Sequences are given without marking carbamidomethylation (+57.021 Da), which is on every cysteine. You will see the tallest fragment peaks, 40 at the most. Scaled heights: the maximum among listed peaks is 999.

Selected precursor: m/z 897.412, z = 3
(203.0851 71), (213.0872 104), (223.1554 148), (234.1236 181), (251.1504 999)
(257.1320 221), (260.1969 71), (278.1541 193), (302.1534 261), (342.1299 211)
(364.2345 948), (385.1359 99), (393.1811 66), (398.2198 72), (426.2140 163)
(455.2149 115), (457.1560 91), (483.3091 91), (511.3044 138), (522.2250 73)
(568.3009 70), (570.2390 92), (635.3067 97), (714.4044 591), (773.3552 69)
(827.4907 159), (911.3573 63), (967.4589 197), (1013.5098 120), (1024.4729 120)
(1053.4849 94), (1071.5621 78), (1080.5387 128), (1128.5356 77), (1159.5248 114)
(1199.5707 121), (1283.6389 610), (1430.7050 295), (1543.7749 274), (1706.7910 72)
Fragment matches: y2 (278.1541), y3 (393.1811), y4 (522.2250), y5 (635.3067), y8 (1013.5098), y9 (1128.5356), y10 (1199.5707), y14 (1706.7910), y17++ (967.4589), y19++ (1053.4849), y21++ (1159.5248), b3 (302.1534)
Potential peptides:
1. VAMAPDGN[+0.9840]GGLYCALADHQILEDMK (good)
Modifications: deamidation on N8
Calculated mass: 2689.2186 Da
Cleavages seen: 12 of 24
Organism: Mus musculus
Observed mass: 2689.214 Da
Residues whose order the peaks leave open: V1-M3, P5-D6, G7-N8, G9-L11, Y12-L15, H18-I20, M24-K25

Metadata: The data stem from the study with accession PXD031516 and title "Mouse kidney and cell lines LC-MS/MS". Species sampled: Mus musculus. Sample details: genotype: wild type. Digestion was done with trypsin. Fragmentation mode: HCD.